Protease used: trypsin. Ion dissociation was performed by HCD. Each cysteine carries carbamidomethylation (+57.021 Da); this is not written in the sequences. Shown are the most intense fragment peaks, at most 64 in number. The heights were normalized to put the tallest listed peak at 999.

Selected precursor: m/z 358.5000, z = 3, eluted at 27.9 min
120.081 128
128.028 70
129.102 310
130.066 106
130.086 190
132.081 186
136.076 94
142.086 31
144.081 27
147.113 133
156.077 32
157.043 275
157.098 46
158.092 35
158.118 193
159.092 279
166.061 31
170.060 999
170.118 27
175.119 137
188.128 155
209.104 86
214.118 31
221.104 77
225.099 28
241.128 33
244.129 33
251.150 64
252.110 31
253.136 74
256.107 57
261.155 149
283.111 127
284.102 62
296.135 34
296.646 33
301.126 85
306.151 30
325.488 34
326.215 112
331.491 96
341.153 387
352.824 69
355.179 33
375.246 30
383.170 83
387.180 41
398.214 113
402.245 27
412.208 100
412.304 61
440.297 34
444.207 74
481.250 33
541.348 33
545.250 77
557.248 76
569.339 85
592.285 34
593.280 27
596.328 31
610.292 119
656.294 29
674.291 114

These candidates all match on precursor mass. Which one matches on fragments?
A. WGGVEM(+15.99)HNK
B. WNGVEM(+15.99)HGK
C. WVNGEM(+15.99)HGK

A, i.e. WGGVEM(+15.99)HNK. Ion matches (b and y): 8 for A, 4 for B and 3 for C.

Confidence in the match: 90%
Peak assignments: 129.102 -> y1-H2O, 159.092 -> imm. W, 130.086 -> y1-NH3, 261.155 -> y2, 147.113 -> y1, 610.292 -> y5-CH4SO, 674.291 -> y5, 398.214 -> y3, 412.208 -> y8-CH4SO 2+, 301.126 -> b3, 545.250 -> y4, 444.207 -> y8 2+, 352.824 -> p-NH3 3+, 387.180 -> y6 2+, 481.250 -> y4-CH4SO, 244.129 -> y2-NH3, 214.118 -> internal-GGV